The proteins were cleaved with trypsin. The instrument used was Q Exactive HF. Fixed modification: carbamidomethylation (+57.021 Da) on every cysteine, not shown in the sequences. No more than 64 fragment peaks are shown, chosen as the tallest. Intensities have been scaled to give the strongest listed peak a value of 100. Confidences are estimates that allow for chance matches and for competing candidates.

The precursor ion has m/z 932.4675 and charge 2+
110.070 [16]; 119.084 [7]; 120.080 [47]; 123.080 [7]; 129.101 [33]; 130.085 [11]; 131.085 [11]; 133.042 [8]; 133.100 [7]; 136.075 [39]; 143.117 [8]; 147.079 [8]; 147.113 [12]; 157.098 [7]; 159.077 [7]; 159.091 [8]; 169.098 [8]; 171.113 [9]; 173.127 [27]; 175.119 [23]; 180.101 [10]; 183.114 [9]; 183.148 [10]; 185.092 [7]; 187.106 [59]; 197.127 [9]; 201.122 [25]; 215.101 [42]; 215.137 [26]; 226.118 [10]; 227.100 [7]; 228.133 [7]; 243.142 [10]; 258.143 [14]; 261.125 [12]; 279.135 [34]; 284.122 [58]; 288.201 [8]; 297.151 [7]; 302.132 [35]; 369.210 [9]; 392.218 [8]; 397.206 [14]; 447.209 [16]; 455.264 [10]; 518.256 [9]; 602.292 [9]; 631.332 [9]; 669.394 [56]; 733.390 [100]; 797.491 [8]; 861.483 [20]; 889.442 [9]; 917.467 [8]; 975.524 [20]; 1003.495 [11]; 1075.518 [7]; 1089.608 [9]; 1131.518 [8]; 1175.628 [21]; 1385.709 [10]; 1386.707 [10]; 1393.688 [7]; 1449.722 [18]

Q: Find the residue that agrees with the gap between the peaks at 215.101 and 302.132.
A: The gap equals 87.031 and corresponds to serine (S), which has a residue mass of 87.032.

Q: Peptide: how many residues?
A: Residue count: 17.

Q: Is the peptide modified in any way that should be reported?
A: Yes, this peptide carries oxidation on M16.

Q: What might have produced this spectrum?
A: DVSLGGCSLNKPPFLM(+15.99)L
P(correct): 99%

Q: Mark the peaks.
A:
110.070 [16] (n/a); 119.084 [7] (n/a); 120.080 [47] (F immonium); 123.080 [7] (n/a); 129.101 [33] (n/a); 130.085 [11] (n/a); 131.085 [11] (n/a); 133.042 [8] (C(cam) immonium); 133.100 [7] (n/a); 136.075 [39] (n/a); 143.117 [8] (internal LG-CO); 147.079 [8] (n/a); 147.113 [12] (n/a); 157.098 [7] (n/a); 159.077 [7] (n/a); 159.091 [8] (n/a); 169.098 [8] (n/a); 171.113 [9] (internal LG); 173.127 [27] (internal SL-CO); 175.119 [23] (n/a); 180.101 [10] (n/a); 183.114 [9] (n/a); 183.148 [10] (n/a); 185.092 [7] (n/a); 187.106 [59] (a2); 197.127 [9] (n/a); 201.122 [25] (internal SL); 215.101 [42] (b2); 215.137 [26] (y2-CH4SO); 226.118 [10] (n/a); 227.100 [7] (n/a); 228.133 [7] (internal LN); 243.142 [10] (internal NK); 258.143 [14] (internal SLG); 261.125 [12] (y2-H2O); 279.135 [34] (y2); 284.122 [58] (b3-H2O); 288.201 [8] (n/a); 297.151 [7] (n/a); 302.132 [35] (b3); 369.210 [9] (n/a); 392.218 [8] (y3); 397.206 [14] (b4-H2O); 447.209 [16] (n/a); 455.264 [10] (internal PPFL); 518.256 [9] (n/a); 602.292 [9] (internal PPFLM(+15.99)); 631.332 [9] (n/a); 669.394 [56] (y6-CH4SO); 733.390 [100] (y6); 797.491 [8] (y7-CH4SO); 861.483 [20] (y7); 889.442 [9] (n/a); 917.467 [8] (n/a); 975.524 [20] (y8); 1003.495 [11] (n/a); 1075.518 [7] (n/a); 1089.608 [9] (n/a); 1131.518 [8] (n/a); 1175.628 [21] (y10); 1385.709 [10] (y13-CH4SO); 1386.707 [10] (y13-CH4SO+i); 1393.688 [7] (n/a); 1449.722 [18] (y13)

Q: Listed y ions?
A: y2, y3, y6, y7, y8, y10 and y13.

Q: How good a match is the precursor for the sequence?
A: Taking 932.4708 as the calculated m/z, the error equals -3.5 ppm.

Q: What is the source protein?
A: Laminin subunit alpha-3 (LAMA3, Q16787), residues 2921 to 2937.